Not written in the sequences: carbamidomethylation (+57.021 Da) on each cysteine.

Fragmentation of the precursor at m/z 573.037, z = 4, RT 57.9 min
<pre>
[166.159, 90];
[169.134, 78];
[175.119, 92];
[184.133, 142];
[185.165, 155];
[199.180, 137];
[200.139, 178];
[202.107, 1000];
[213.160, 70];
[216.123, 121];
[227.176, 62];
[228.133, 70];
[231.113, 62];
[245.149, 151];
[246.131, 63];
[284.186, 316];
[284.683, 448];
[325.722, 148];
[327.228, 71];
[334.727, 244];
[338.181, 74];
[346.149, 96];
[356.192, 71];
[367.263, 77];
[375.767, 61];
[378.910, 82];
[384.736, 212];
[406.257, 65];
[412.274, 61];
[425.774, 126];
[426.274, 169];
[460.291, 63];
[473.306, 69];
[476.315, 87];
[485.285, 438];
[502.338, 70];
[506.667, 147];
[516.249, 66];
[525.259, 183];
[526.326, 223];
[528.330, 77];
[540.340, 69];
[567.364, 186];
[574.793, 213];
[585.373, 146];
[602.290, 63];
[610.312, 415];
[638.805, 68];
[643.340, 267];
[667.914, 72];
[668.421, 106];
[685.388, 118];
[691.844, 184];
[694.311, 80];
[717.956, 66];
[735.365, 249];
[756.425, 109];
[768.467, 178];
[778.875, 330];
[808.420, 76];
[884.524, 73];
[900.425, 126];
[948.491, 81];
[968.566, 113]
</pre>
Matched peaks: y2 +RY (338.181) | y6 (694.311) | y9++ +QAR (525.259) | y10++ +V (574.793) | y11++ +A (610.312) | y12++ +Y (691.844) | y13++ +S (735.365) | y14++ +S (778.875) | b2 +NI (228.133) | b3 +Q (356.192) | y9-H2O++ (516.249) | b5-H2O (602.290) | a2 (200.139)
ID: NIQYTISSYAVQARPSGDRY
Certainty: near certain
Runners-up: n/a
Modifications: none
Molecular formula: C100H153N29O33
Backbone bonds with an ion: 10 of 19
Stretches of unproven order: N1-I2, Y4-I6, Q12-R14, P15-D18, R19-Y20

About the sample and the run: The biological source of the sample is Ectocarpus siliculosus. The sample: strain: Ec32; material: histones from isolated nuclei; extract: acid-extracted histones, SDS-PAGE gel band, protease digest. The protein sample was treated with trypsin for digestion. Tandem mass spectra were obtained on Q Exactive HF-X by means of HCD fragmentation.